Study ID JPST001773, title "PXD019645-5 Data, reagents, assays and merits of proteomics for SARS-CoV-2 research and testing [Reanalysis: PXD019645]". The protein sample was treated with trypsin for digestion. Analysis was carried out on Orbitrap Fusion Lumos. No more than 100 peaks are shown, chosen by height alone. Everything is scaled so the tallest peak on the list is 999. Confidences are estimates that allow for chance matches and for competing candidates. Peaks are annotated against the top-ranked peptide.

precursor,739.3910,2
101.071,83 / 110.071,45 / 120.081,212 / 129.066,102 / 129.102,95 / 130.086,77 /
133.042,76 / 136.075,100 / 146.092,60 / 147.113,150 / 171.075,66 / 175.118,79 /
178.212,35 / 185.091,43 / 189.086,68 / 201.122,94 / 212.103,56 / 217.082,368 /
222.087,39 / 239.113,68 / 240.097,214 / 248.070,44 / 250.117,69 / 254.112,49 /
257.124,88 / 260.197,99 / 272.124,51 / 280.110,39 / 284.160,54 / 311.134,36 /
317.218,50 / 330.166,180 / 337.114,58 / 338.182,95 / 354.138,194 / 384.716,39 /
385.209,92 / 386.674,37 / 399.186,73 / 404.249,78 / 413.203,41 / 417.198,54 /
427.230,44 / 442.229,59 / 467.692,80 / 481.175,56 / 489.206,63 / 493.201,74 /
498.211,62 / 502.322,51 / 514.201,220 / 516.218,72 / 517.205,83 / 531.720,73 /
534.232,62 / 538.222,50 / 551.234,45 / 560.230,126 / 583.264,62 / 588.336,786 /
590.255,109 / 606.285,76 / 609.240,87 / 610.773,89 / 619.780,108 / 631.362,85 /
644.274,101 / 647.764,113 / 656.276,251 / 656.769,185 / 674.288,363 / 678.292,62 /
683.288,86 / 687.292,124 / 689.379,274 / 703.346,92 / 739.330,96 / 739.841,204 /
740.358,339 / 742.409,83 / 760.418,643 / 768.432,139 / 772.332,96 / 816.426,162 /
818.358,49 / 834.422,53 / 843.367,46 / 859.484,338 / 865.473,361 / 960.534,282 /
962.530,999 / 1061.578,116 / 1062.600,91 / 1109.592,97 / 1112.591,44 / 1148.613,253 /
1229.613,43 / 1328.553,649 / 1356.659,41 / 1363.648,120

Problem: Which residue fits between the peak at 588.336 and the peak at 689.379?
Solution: They sit 101.043 apart, and that matches threonine (T) (residue mass 101.048).

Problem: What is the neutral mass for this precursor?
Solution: Mass (neutral) 1476.767 Da, computed as (m/z − 1.00728) × 2.

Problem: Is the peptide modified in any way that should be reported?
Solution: Negative.

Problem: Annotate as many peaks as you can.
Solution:
m/z 129.102: y1-H2O+
m/z 130.086: y1-NH3+
m/z 147.113: y1+
m/z 189.086: a2+
m/z 217.082: b2+
m/z 254.112: internal PSS-H2O
m/z 260.197: y2+
m/z 272.124: internal PSS
m/z 317.218: y3+
m/z 330.166: b3+
m/z 399.186: b4-H2O+
m/z 404.249: y4+
m/z 417.198: b4+
m/z 442.229: internal PSSGL
m/z 588.336: y6+
m/z 689.379: y7+
m/z 742.409: y8-H2O+
m/z 760.418: y8+
m/z 859.484: y9+
m/z 960.534: y10+
m/z 1061.578: y11+
m/z 1148.613: y12+

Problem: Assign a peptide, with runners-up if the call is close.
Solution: TDLSTTVATPSSGLK [very strong, 99%]